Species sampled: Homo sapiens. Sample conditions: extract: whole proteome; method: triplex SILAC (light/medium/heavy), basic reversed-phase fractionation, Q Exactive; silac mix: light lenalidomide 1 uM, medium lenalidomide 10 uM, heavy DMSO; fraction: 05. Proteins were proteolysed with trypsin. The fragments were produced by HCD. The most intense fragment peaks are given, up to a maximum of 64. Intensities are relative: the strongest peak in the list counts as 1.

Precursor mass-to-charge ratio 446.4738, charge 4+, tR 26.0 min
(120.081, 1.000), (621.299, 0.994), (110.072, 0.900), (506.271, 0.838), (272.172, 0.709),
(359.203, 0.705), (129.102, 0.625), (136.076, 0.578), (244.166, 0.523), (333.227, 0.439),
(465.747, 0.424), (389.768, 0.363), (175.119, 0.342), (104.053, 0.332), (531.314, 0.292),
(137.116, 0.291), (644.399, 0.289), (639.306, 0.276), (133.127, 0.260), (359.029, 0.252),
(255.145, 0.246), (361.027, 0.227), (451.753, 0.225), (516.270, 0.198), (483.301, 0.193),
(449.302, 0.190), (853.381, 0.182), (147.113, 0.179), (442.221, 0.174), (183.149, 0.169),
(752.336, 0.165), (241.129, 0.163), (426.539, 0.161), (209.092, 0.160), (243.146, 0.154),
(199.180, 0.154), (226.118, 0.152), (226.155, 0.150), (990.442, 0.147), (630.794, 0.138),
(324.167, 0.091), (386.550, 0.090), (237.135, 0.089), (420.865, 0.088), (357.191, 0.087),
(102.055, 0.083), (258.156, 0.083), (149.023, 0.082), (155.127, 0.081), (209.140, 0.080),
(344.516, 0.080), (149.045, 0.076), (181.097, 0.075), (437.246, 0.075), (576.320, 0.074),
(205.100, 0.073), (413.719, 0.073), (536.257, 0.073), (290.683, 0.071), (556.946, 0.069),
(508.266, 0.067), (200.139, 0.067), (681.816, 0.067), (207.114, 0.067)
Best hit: NKNISHVHTMDFSPR - 99%
Mods: none | Precursor error: +1.7 ppm | Cleavages seen: 11 of 14 | From protein: U3 small nucleolar RNA-associated protein 18 homolog (UTP18, Q9Y5J1) | Order not shown by the fragments: I4-V7
Ions assigned: 120.081 imm. F, 621.299 y5, 110.072 imm. H, 506.271 y4, 272.172 y2, 359.203 y3, 465.747 b8++, 175.119 y1, 104.053 imm. M, 639.306 b11++, 255.145 y2-NH3, 516.270 b9++, 853.381 y7, 442.221 prec-NH3++++, 752.336 y6, 426.539 b11+++, 243.146 b2, 226.118 b2-NH3, 990.442 y8, 630.794 b11-NH3++, 324.167 int SHV, 237.135 int HV, 357.191 b3, 209.140 int HV-CO, 344.516 b9+++, 536.257 y9-H2O++, 556.946 y14+++